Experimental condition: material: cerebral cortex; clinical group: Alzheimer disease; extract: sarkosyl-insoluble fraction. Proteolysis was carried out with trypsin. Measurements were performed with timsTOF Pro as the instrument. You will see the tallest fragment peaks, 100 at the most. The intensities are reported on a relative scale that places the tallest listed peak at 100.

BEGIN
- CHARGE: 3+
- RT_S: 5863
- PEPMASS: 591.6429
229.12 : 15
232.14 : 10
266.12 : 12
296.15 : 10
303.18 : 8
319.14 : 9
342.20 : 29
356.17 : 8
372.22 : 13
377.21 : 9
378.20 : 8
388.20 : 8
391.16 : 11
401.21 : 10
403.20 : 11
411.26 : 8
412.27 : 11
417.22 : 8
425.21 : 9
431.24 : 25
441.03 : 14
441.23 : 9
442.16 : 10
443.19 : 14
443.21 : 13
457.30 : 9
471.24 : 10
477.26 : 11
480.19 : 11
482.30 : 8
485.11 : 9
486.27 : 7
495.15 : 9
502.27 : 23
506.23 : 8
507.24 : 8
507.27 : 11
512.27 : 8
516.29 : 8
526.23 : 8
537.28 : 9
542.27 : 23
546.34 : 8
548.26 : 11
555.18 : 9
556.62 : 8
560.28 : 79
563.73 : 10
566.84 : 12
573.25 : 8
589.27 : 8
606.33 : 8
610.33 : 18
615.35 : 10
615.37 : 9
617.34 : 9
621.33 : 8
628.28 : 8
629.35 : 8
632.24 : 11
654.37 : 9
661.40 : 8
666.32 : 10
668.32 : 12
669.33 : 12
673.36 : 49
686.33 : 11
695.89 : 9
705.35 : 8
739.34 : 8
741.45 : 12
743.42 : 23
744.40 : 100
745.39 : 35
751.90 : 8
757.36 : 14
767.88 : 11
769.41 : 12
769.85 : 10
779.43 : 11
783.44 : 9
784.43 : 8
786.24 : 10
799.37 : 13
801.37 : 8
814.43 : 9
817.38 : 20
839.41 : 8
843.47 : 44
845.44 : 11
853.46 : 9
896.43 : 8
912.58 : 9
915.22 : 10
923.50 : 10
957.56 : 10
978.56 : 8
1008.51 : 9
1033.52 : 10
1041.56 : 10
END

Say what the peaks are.
y2 +GR 232.14
y4 +QA 431.24
y5 +E 560.28
y6 +L 673.36
y7 +A 744.40
y8 +V 843.47
b2 +DL 229.12
b3 +I 342.20
b4 +E 471.24
b6 +QS 686.33
b7 +M 817.38
y5-H2O 542.27
b6-H2O 668.32
b7-H2O 799.37

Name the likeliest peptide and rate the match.
DLIEQSMLVALEQAGR (confidence 99%)

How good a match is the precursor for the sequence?
Theoretical m/z 591.6452; mass error -3.9 ppm.

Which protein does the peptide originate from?
OTU domain-containing protein 7B (OTUD7B, Q6GQQ9), residues 154 to 169.

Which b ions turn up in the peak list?
b2, b3, b4, b6 and b7.

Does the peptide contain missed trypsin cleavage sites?
Missed cleavages: none.